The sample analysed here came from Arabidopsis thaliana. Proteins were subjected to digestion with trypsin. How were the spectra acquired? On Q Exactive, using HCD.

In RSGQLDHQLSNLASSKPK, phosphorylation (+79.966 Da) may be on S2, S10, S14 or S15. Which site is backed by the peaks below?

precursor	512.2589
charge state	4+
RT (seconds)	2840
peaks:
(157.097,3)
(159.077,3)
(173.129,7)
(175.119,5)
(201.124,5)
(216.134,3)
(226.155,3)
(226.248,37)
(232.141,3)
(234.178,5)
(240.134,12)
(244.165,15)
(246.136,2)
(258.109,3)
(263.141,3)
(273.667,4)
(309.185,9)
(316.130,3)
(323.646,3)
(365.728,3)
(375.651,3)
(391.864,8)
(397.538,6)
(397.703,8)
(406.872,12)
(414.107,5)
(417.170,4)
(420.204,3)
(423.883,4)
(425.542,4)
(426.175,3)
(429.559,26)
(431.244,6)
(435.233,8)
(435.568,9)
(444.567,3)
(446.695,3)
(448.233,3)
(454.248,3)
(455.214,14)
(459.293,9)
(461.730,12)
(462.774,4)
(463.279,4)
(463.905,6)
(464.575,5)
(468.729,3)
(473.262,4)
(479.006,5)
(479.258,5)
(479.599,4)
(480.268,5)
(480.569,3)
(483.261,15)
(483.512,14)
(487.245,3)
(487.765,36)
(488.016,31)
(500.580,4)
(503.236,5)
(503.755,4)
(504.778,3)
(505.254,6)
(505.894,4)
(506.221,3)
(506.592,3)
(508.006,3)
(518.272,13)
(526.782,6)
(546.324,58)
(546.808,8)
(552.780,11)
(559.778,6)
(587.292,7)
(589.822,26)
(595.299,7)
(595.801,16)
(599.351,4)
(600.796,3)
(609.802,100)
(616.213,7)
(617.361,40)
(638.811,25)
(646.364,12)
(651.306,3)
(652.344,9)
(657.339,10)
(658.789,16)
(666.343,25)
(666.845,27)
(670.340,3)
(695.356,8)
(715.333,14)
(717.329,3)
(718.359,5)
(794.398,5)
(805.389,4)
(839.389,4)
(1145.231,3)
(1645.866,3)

The site is S10, and the peptide is written RSGQLDHQLS(+79.97)NLASSKPK. Take y5 at 546.324, y6 at 617.361 and b11^2 at 658.789: this evidence fits S10 and not S14. What is seen for y5 at 546.324, y6 at 617.361 and b11^2 at 658.789 fits S10 and does not fit S15. Compatible with b8^2 at 461.730, b9^2 at 518.272 and b6 at 657.339: S10. Not compatible: S2.

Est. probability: 99%
Peak assignments:
* 244.165 = y2
* 459.293 = y4
* 546.324 = y5
* 273.667 = y5^2
* 617.361 = y6
* 309.185 = y6^2
* 365.728 = y7^2
* 695.356 = y12^2
* 463.905 = y12^3
* 657.339 = b6
* 794.398 = b7
* 397.703 = b7^2
* 461.730 = b8^2
* 518.272 = b9^2
* 658.789 = b11^2
* 715.333 = b12^2
* 226.155 = y2-H2O
* 599.351 = y6-H2O
* 646.364 = y12-H3PO4^2
* 263.141 = b5-NH3^2
* 552.780 = b10-H3PO4^2
* 609.802 = b11-H3PO4^2
* 666.343 = b12-H3PO4^2
* 487.765 = precursor-H3PO4^4
* 508.006 = precursor-NH3^4
* 159.077 = int. AS
* 216.134 = int. SK
* 488.016 = precursor-H3PO4^4+i
* 666.845 = b12-H3PO4^2+i